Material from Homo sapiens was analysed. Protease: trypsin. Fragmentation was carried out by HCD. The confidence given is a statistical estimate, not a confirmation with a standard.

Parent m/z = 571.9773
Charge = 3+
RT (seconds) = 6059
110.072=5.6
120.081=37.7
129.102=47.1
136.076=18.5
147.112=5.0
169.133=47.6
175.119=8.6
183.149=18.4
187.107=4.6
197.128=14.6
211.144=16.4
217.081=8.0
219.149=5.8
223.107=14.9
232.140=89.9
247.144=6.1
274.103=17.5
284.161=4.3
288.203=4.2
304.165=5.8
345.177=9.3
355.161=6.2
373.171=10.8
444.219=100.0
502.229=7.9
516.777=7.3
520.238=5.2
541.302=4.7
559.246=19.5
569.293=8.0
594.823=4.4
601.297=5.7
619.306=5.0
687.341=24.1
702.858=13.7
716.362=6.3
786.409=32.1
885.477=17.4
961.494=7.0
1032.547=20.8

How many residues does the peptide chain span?
Residue count: 16.

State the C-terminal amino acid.
Arginine (R)

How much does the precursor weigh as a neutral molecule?
It is 1712.910 Da, since (m/z − 1.00728) × 3 gives that value.

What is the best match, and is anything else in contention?
LPVSEGVFVVKDPN(+0.98)GR - firm

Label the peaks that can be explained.
immonium F 120.081; internal PV-CO 169.133; y1 175.119; a2 183.149; internal VS 187.107; internal PV 197.128; b2 211.144; internal SE 217.081; internal VF-CO 219.149; y2 232.140; internal VF 247.144; internal SEG 274.103; internal PVS 284.161; internal GVF 304.165; internal VSEG 373.171; y4 444.219; y9^2 516.777; y5 559.246; internal PVSEGV 569.293; y11^2 594.823; y6 687.341; y13^2 702.858; y7 786.409; y8 885.477; y9 1032.547

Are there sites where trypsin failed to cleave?
Missed sites: 1, after K11.